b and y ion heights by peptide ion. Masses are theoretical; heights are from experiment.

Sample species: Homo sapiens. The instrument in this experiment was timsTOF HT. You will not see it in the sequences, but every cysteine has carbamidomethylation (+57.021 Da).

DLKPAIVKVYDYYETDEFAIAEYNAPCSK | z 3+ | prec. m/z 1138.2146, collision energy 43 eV
357.213	29	b3
394.175	22	y3
454.266	17	b4
491.228	98	y4
562.265	83	y5
576.771	31	y10++
638.387	18	b6
676.308	26	y6
737.456	49	b7
784.922	36	b13++
839.372	22	y7
849.443	55	b14++
899.967	28	b15++
968.414	43	y8
1022.002	53	b17++
1039.451	100	y9
1085.967	42	y18++
1095.536	47	b18++
1131.054	28	b19++
1152.535	56	y10
1187.596	38	b20++
1223.115	29	b21++
1223.573	42	y11
1370.641	26	y12
1461.708	40	b25++
1528.715	42	y26++
1633.766	31	b28++

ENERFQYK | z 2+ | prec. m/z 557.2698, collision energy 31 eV
310.176	57	y2
529.237	86	b4
585.303	23	y4
676.305	100	b5
804.363	38	b6
870.447	49	y6
967.427	26	b7
984.490	22	y7

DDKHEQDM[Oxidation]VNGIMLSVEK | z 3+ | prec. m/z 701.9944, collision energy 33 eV
276.155	21	y2
375.224	38	y3
462.256	100	y4
508.193	66	b8++
557.727	64	b9++
575.340	25	y5
614.749	24	b10++
625.258	36	b5
643.259	65	b11++
676.333	57	y12++
699.801	40	b12++
706.380	70	y6
753.316	18	b6
819.464	49	y7
821.864	53	b14++
868.343	15	b7
873.413	25	y15++
876.486	21	y8
990.529	47	y9
1089.597	21	y10
1114.447	17	b9
1398.595	41	b12

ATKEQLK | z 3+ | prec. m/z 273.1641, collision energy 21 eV
260.197	100	y2
373.724	62	y6++
388.255	42	y3
517.298	54	y4
645.393	83	y5

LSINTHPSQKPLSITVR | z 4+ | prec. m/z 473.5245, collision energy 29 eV
201.123	6	b2
274.187	8	y2
333.682	7	b6++
375.235	7	y3
382.208	7	b7++
393.248	15	y7++
457.295	7	y8++
488.319	14	y4
521.324	9	y9++
564.840	6	y10++
575.351	61	y5
613.367	27	y11++
681.896	15	y12++
688.435	38	y6
732.420	7	y13++
758.928	5	b14++
763.410	3	b7
785.488	100	y7
789.442	5	y14++
913.583	12	y8
978.500	4	b9
1041.641	4	y9
1106.595	3	b10
1128.674	8	y10
1225.726	9	y11